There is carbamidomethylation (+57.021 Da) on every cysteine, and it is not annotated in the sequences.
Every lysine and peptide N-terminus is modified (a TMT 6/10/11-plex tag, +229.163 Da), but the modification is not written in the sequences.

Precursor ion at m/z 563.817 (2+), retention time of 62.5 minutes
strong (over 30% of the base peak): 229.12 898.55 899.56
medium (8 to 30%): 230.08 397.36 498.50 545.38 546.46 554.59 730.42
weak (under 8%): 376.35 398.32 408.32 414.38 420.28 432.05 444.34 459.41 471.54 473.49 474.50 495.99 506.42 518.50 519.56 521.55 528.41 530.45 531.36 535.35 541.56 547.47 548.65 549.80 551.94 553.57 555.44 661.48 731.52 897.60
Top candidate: no reliable match

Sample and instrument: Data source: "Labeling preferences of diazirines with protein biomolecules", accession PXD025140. Taxon: Homo sapiens. Conditions of this sample: strain: SK-N-SH; material: cells; extract: streptavidin enrichment of probe-labelled proteins, tryptic peptides; fraction: fraction 2. Proteolysis was carried out with trypsin. Instrument: Orbitrap Fusion, CID. Fragments were measured at unit resolution, so match them within 0.5 m/z.